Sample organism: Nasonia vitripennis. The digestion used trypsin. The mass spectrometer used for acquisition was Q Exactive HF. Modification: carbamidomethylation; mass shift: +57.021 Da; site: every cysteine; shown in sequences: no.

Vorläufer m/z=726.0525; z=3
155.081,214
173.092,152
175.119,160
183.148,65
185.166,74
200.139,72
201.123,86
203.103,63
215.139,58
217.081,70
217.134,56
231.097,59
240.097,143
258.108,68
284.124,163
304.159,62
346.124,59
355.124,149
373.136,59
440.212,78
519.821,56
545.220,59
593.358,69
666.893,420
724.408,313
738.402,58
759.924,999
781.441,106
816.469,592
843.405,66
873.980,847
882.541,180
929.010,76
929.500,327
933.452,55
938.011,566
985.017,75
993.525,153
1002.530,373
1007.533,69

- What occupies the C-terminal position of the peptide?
  Arginine [R].

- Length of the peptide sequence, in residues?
  19 amino acid residues.

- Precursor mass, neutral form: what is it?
  2175.136 Da, the result of (m/z minus 1.00728) times 3.

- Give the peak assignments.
  175.12 y1 +R; 882.54 y8; 519.82 y9^2+ +R; 593.36 y10^2+ +F; 666.89 y11^2+ +F; 724.41 y12^2+ +D; 759.92 y13^2+ +A; 816.47 y14^2+ +I; 873.98 y15^2+ +D; 938.01 y16^2+ +Q; 1002.53 y17^2+ +E; 173.09 b2 +AT; 545.22 b5 +EQD; 929.01 y16-H2O^2+; 929.50 y16-NH3^2+; 993.53 y17-H2O^2+; 155.08 b2-H2O; 284.12 b3-H2O; 201.12 int(LS); 203.10 int(TE-CO); 231.10 int(TE); 240.10 int(EQ-H2O); 258.11 int(EQ); 355.12 int(EQD-H2O); 373.14 int(EQD)

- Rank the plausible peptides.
  ATEQDIADFFRPLSPISIR (99%)

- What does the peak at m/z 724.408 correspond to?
  m/z: 724.408 | Ion: y12^2+ | Description: the last 12 residues (DFFRPLSPISIR), charge 2+